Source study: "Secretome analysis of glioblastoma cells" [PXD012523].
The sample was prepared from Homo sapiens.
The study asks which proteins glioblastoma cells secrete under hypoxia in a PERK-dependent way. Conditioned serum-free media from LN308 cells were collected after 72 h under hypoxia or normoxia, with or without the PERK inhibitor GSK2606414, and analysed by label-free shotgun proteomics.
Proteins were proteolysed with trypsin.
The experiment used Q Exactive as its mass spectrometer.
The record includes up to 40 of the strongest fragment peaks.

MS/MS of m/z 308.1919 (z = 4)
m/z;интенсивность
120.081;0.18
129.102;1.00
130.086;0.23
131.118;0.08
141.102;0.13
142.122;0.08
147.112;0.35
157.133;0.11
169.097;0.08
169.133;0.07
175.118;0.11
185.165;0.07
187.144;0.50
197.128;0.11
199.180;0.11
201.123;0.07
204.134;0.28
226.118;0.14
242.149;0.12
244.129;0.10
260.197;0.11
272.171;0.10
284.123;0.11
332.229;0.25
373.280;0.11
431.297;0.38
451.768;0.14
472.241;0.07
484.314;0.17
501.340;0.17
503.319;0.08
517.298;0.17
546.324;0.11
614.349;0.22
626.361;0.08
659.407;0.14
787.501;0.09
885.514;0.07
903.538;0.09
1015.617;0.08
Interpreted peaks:
| m/z | ion |
|---|---|
| 147.112 | y1 +K |
| 204.134 | y2 +G |
| 332.229 | y3 +K |
| 431.297 | y4 +V |
| 546.324 | y5 +D |
| 659.407 | y6 +L |
| 787.501 | y7 +K |
| 451.768 | y8(2+) +D |
| 1015.617 | y9 +L |
| 129.102 | y1-H2O |
| 130.086 | y1-NH3 |
| 197.128 | b2-H2O |
| 187.144 | a2 |
| 244.129 | int. DK |
| 472.241 | int. DKLD |
Proposed peptide: LTLDKLDVKGK
Reliability: 99%
PTMs: none
Formula: C55H100N14O17
Theoretical neutral mass: 1228.7391 Da
Mass error: -0.5 ppm
Cleavages seen: 9 of 10
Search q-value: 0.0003
Source protein: Phosphoglycerate kinase 1 (PGK1, P00558)
Protein's organism: Homo sapiens
Observed mass: 1228.738 Da